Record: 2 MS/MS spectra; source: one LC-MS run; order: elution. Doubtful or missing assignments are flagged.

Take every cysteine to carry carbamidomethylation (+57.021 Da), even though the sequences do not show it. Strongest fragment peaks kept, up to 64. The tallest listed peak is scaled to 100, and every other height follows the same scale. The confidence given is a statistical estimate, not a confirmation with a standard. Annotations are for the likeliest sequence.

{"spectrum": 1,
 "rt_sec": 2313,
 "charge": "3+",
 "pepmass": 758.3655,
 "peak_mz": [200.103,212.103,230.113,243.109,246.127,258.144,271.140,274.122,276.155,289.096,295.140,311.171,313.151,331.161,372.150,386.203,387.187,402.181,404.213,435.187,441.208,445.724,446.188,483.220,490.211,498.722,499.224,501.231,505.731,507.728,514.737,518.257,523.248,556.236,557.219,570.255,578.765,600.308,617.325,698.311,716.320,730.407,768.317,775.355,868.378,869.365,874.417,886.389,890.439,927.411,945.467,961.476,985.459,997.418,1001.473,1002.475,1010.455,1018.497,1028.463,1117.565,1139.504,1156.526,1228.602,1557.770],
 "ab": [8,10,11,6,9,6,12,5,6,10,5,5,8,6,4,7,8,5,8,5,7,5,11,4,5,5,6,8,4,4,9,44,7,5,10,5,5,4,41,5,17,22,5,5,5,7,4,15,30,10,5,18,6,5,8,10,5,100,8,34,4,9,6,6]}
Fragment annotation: 276.155: y2 +EK; 404.213: y3 +Q; 518.257: y4 +N; 617.325: y5 +V; 730.407: y6 +I; 890.439: y7 +C; 445.724: y7++; 961.476: y8 +A; 1018.497: y9 +G; 1117.565: y10 +V; 1557.770: y14; 271.140: b3 +AAQ; 716.320: b7; 927.411: b9 +PN; 1028.463: b10 +T; 514.737: b10++; 1156.526: b11 +Q; 578.765: b11++; 258.144: y2-H2O; 386.203: y3-H2O; 387.187: y3-NH3; 501.231: y4-NH3; 1001.473: y9-NH3; 1228.602: y11-NH3; 698.311: b7-H2O; 1010.455: b10-H2O; 505.731: b10-H2O++; 1139.504: b11-NH3; 570.255: b11-NH3++; 200.103: internal-AQ; 212.103: internal-PN; 230.113: internal-TQ; 243.109: internal-NQ; 246.127: internal-CI-CO; 274.122: internal-CI; 289.096: internal-GAC; 295.140: internal-PNT-H2O; 313.151: internal-PNT; 331.161: internal-N(deam)SK; 372.150: internal-NQE; 402.181: internal-GACI; 441.208: internal-PNTQ; 446.188: internal-N(deam)SKD; 1002.475: y9-NH3 isotope
Shortlist:
#1 AAQN(deam)SKDPNTQVGACIVNQEK: good
Precursor error: -0.3 ppm
Explained intensity: 83%
Taxon: Sparus aurata
Residues the ladder does not order: A1-Q3, N4-D7, P8-N9, E20-K21

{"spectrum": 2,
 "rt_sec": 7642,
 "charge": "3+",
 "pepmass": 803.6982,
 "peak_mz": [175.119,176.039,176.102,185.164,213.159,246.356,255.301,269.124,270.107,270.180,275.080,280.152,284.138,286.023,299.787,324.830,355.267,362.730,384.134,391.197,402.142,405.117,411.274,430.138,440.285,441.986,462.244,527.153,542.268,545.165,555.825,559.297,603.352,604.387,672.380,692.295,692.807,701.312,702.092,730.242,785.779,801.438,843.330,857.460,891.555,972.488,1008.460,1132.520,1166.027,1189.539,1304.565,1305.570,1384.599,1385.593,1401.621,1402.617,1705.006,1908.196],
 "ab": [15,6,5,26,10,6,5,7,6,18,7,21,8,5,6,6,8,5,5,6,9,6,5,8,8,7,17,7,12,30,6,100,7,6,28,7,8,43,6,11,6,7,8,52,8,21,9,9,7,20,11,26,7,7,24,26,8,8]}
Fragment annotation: 175.119: y1 +R; 462.244: y3 +WT; 559.297: y4 +P; 280.152: y4++; 672.380: y5 +L; 857.460: y7 +GQ; 972.488: y8 +D; 1132.520: y9 +C; 1189.539: y10 +G; 1304.565: y11 +N(deam); 1401.621: y12 +P; 701.312: y12++; 213.159: b2 +IV; 270.180: b3 +G; 440.285: b5 +IG; 603.352: b6 +Y; 1008.460: b9 +NCM; 542.268: y4-NH3; 1384.599: y12-NH3; 185.164: a2; 270.107: internal-PN(deam)G; 275.080: internal-NC; 284.138: internal-PW; 391.197: internal-GIGY; 430.138: internal-PN(deam)GC; 545.165: internal-PN(deam)GCD; 1385.593: y12-NH3 isotope; 1402.617: y12 isotope
Shortlist:
#1 IVGIGYNCMPN(deam)GCDGQLPWTR: tentative

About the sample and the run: The sample comes from Sparus aurata. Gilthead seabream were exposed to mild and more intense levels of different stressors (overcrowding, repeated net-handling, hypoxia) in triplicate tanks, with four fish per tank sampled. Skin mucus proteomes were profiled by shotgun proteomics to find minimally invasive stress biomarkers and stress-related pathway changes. Experimental condition: material: skin mucus; treatment: hypoxia. Proteolysis was carried out with trypsin. Spectra were acquired on Q Exactive.